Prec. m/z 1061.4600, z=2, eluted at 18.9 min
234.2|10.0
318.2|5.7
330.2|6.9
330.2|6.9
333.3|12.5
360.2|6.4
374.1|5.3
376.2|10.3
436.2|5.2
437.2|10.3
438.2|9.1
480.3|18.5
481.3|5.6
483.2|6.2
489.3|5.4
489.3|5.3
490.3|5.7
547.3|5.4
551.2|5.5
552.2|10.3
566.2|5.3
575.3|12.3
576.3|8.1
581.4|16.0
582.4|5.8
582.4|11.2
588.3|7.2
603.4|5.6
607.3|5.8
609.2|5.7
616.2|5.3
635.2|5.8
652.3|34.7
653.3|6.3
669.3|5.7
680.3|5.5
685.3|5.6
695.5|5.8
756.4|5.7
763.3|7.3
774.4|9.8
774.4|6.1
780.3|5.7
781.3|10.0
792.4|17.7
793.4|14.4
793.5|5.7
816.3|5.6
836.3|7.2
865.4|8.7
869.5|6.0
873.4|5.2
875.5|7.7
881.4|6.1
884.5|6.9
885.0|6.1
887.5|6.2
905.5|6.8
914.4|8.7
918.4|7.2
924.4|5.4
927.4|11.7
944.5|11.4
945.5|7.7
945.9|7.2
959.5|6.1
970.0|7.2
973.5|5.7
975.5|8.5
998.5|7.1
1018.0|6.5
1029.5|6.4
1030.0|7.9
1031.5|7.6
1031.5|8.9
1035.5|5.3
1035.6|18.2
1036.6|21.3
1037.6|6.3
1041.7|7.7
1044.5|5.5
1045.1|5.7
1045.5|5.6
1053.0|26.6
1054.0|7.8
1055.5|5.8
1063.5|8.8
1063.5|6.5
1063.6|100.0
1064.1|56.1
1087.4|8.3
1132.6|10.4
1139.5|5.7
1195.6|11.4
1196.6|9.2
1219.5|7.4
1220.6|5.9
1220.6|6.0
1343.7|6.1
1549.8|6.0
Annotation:
- y2, 234.2
- y3, 333.3
- y4, 480.3
- y5, 581.4
- y9, 1035.6
- y10, 1195.6
- y16^2+, 944.5
- y17^2+, 1018.0
- b4, 437.2
- b5, 551.2
- b6, 652.3
- b7, 780.3
- b8, 927.4
- b9, 1087.4
- y7-17, 792.4
- b6-17, 635.2
- b7-17, 763.3
- y4 isotope, 481.3
- y5 isotope, 582.4
- b6 isotope, 653.3
- y10 isotope, 1196.6
Proposed peptide: SM[+15.9949]SDNTQFC[+57.0215]PEDLTFVSK (99%)
Elemental formula: C89H136N22O34S2
Monoisotopic mass: 2120.9031 Da
Precursor mass error: +1.1 ppm
Share of listed intensity explained: 25%
Bond coverage: 12 of 17
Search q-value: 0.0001
From protein: Phospholipid-transporting ATPase DNF2 (DNF2, Q12675)
Precursor neutral mass: 2120.905 Da
Residues the ladder does not order: S3-D4, P10-L13, S17-K18

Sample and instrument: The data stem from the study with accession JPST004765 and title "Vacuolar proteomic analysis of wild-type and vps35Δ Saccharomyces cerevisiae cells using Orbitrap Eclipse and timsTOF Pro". This one is from Saccharomyces cerevisiae. Experimental condition: strain: BY4741; material: isolated vacuoles; genotype: vps35 deletion; time: stationary phase. For digestion, trypsin was used. Fragment tolerance: 0.5 m/z.